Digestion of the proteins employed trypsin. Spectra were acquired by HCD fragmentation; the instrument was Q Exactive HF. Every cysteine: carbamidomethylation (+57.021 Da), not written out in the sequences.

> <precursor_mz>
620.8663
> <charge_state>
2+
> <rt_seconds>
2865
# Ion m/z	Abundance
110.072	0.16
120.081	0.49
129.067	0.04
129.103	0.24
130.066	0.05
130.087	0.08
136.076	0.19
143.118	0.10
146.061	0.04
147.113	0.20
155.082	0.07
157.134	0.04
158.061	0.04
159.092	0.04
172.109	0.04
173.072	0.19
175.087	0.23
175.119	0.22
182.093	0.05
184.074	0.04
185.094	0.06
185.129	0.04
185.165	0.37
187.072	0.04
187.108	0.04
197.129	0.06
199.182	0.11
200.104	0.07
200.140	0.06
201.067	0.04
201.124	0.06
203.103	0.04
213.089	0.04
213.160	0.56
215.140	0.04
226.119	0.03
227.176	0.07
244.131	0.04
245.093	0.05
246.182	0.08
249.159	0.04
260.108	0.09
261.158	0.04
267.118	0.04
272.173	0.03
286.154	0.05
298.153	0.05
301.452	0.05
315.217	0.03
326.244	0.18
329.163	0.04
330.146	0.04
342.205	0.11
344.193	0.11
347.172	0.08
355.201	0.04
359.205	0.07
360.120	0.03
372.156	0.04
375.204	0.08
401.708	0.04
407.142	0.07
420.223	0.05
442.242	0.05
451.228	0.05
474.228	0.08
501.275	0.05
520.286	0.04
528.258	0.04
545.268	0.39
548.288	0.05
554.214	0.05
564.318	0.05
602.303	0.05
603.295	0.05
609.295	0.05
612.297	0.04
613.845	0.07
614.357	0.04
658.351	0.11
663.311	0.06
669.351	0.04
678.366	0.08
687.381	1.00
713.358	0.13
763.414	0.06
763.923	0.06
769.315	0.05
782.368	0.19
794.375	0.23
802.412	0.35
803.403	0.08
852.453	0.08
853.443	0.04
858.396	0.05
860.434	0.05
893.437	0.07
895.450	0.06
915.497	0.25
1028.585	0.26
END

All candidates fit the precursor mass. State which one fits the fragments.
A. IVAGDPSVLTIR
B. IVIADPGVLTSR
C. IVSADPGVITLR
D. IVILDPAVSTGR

D
Matched b and y ion counts: 4 for A, 6 for B, 4 for C and 11 for D.

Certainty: 0.99
What each peak is: y7 = 687.381, b2 = 213.160, a2 = 185.165, y8 = 802.412, y10 = 1028.585, y9 = 915.497, y1 = 175.119, b3 = 326.244, int(ILD) = 342.205, y7 2+ = 344.193, y5-H2O = 501.275, y4 = 420.223, y11 2+ = 564.318, int(PAVS) = 355.201, y8 2+ = 401.708